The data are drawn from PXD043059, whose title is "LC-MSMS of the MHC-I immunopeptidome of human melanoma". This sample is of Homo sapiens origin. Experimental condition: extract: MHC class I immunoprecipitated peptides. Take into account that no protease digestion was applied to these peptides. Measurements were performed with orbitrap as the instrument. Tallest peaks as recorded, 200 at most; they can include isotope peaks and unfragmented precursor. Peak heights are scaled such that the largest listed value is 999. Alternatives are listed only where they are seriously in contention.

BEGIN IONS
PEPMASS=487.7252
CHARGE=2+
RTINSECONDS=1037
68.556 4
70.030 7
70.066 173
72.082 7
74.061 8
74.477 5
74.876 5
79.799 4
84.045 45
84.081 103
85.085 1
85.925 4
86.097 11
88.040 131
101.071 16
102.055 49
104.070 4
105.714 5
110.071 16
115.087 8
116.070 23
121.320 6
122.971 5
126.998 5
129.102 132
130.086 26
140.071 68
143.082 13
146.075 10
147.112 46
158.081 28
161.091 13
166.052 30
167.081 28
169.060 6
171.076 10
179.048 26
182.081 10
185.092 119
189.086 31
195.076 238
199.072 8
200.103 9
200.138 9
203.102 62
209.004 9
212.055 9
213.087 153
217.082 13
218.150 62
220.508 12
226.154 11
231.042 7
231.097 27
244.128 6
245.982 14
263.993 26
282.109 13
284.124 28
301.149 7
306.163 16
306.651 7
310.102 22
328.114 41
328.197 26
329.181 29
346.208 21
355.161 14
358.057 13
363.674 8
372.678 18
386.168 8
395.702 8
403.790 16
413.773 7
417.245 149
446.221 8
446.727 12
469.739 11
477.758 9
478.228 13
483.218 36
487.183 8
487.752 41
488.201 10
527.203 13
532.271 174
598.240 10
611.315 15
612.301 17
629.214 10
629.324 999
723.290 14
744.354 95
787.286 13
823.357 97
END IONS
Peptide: ETDPDAQAK
Match confidence: firm, 99%
Mods: none | Error: +0.6 ppm | Share of listed intensity explained: 70% | Bonds covered: 7 of 8 | Protein: F-box/WD repeat-containing protein 9 (FBXW9, Q5XUX1) | Residues: 23-31 | Taxon: Homo sapiens | Observed mass: 973.436 Da
Assigned peaks:
147.112  y1
218.150  y2
346.208  y3
417.245  y4
532.271  y5
629.324  y6
744.354  y7
372.678  y7++
231.097  b2
129.102  y1-H2O
130.086  y1-NH3
200.138  y2-H2O
328.197  y3-H2O
329.181  y3-NH3
611.315  y6-H2O
612.301  y6-NH3
306.163  y6-H2O++
306.651  y6-NH3++
363.674  y7-H2O++
213.087  b2-H2O
328.114  b3-H2O
102.055  a1
203.102  a2
189.086  int TD-CO
199.072  int TD-H2O
200.103  int AQ
217.082  int TD
284.124  int PDA
386.168  int DAQA
483.218  int PDAQA
70.066  immonium P
74.061  immonium T
84.045  immonium E-H2O
84.081  immonium K-NH3
88.040  immonium D
101.071  immonium Q
85.085  immonium K-NH3 isotope